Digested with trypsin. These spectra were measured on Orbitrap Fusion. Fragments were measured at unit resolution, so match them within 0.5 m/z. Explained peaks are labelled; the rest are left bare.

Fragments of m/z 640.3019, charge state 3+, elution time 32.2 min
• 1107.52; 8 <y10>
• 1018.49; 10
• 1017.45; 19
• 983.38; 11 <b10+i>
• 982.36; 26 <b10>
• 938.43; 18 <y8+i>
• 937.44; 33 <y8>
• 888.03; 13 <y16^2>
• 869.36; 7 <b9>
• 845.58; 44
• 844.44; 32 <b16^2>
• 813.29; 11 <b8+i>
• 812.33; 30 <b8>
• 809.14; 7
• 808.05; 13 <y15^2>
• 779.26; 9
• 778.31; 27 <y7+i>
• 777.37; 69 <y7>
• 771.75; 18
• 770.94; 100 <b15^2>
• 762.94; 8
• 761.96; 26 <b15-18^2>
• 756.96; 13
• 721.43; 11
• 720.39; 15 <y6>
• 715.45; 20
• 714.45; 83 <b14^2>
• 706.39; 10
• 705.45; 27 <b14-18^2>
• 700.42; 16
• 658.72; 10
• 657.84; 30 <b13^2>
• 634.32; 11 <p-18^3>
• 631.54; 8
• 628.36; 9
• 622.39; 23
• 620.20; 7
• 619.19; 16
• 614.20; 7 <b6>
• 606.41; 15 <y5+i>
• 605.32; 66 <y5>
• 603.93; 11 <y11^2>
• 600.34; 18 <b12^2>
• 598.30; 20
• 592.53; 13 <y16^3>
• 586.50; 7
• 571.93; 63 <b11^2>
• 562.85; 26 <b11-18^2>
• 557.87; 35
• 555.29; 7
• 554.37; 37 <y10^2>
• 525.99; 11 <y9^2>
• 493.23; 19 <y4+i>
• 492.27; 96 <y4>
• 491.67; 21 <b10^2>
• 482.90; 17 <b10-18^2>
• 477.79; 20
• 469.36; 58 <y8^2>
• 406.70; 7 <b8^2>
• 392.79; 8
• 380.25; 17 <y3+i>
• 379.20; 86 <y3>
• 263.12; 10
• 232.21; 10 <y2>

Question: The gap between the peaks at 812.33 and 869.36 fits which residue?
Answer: Difference 57.03, in line with glycine (G) (residue mass 57.02).

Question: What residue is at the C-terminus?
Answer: Arginine, R.

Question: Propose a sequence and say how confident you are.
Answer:
- GSC[Carbamidomethyl]DGHVVGLC[Carbamidomethyl]GDLLFGR (confident, 99%)